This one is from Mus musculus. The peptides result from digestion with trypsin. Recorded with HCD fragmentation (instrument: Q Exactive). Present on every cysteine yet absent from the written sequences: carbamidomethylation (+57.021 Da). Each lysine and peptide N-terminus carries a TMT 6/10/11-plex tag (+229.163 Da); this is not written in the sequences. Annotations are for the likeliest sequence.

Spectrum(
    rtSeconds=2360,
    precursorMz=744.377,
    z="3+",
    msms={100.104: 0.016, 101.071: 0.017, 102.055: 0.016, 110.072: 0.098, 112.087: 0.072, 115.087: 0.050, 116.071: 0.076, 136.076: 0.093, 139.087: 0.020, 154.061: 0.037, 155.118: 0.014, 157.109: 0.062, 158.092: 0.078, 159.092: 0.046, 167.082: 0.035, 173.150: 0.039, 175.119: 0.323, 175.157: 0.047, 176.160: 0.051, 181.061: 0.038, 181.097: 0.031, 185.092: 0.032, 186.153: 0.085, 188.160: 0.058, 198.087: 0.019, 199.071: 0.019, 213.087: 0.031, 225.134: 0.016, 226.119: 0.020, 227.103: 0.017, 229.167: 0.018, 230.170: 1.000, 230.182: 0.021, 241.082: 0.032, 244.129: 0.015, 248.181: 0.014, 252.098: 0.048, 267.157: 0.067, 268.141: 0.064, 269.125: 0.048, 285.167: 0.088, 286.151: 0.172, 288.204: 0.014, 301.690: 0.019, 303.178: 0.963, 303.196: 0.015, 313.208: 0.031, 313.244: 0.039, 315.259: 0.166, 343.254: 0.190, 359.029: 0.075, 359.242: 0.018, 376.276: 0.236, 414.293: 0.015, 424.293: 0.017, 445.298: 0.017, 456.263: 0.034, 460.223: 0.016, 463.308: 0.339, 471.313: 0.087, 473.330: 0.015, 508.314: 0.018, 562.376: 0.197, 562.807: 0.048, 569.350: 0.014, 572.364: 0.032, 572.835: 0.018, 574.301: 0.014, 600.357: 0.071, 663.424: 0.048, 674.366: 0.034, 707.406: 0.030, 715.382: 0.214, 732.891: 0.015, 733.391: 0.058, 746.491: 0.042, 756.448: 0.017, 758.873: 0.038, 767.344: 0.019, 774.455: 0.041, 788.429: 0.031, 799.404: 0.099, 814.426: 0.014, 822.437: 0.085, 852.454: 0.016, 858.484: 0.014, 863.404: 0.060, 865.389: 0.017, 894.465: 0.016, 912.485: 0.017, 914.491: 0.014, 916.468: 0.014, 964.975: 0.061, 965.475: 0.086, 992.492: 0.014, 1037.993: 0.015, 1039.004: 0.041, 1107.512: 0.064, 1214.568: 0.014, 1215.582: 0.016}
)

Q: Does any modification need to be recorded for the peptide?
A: No, none to report.

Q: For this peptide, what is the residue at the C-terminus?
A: That is arginine (R).

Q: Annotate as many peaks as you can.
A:
230.17	whole tag
303.18	y2
175.12	y1
715.38	b4
343.25	b1
286.15	y2-NH3
315.26	a1
136.08	imm(Y)
285.17	y2-H2O
471.31	b2
965.48	b11++ isotope
822.44	DKYW internal
158.09	y1-NH3
112.09	imm(R-NH3)
600.36	b3
1107.51	b7
157.11	y1-H2O
964.98	b11++
562.81	y6++
159.09	imm(W)
758.87	y9++
572.36	a3
707.41	KYW internal
767.34	y5
101.07	imm(Q)
102.06	imm(E)
732.89	b8++
814.43	b9++
992.49	b6

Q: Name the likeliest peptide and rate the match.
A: IQEDYNDKYWDQR (confident, 99%)

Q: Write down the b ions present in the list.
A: b1, b2, b3, b4, b6, b7, b8, b9 and b11.

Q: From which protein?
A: Gamma-tubulin complex component 2 (Tubgcp2, Q921G8), residues 419 to 431.

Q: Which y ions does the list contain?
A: y1, y2, y5, y6 and y9.

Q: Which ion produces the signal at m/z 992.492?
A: The peak at m/z 992.492 comes from b6, that is, the first 6 residues (IQEDYN), charge 1+.